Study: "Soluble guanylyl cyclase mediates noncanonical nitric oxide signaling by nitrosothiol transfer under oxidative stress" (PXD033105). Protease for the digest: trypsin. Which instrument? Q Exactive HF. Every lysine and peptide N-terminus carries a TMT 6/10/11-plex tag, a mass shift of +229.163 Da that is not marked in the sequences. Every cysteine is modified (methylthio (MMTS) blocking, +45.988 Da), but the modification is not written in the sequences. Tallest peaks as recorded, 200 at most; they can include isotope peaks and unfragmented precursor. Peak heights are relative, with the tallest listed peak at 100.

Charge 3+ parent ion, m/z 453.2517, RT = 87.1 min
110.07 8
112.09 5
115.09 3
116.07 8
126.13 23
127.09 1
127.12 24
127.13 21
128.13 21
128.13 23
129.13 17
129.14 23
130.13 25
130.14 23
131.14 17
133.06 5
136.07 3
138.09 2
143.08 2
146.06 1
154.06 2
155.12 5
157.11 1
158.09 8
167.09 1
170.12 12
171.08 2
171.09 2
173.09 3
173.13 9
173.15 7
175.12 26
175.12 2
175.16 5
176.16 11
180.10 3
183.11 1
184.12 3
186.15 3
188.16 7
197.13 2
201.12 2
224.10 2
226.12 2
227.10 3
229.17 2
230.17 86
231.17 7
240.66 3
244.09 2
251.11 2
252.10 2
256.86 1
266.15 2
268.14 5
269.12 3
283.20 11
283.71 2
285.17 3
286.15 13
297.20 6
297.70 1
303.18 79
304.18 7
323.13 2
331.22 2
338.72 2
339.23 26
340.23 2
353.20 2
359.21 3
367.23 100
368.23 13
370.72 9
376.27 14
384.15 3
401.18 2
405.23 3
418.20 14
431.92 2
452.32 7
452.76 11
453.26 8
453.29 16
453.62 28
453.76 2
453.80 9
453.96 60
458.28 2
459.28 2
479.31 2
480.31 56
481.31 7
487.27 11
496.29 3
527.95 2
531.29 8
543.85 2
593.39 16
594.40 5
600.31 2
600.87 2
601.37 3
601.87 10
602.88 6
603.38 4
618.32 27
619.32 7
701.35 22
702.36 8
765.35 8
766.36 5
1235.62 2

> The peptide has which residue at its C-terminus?
Residue: arginine (R).

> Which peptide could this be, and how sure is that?
HLLM(ox)SIDQR (confidence 99%)

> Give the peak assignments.
110.07 → imm. H
112.09 → imm. R-NH3
126.13 → reporter ion
127.12 → reporter ion
127.13 → reporter ion
128.13 → reporter ion
128.13 → reporter ion
129.13 → reporter ion
129.14 → reporter ion
130.13 → reporter ion
130.14 → reporter ion
131.14 → reporter ion
157.11 → y1-H2O
158.09 → y1-NH3
173.13 → SI-CO internal
175.12 → y1
183.11 → SI-H2O internal
184.12 → b1++
201.12 → SI internal
230.17 → cleaved tag
231.17 → cleaved tag isotope
240.66 → b2++
244.09 → DQ internal
266.15 → y4++
285.17 → y2-H2O
286.15 → y2-NH3
297.20 → b3++
297.70 → b3++ isotope
303.18 → y2
304.18 → y2 isotope
339.23 → a1
340.23 → a1 isotope
367.23 → b1
368.23 → b1 isotope
370.72 → b4++
401.18 → y3-NH3
405.23 → b5-H2O++
418.20 → y3
431.92 → parent-CH4SO+++
480.31 → b2
481.31 → b2 isotope
531.29 → y4
593.39 → b3
594.40 → b3 isotope
600.31 → y5-H2O
618.32 → y5
619.32 → y5 isotope
701.35 → y6-CH4SO
702.36 → y6-CH4SO isotope
765.35 → y6
766.36 → y6 isotope

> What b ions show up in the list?
b1, b2, b3 and b4.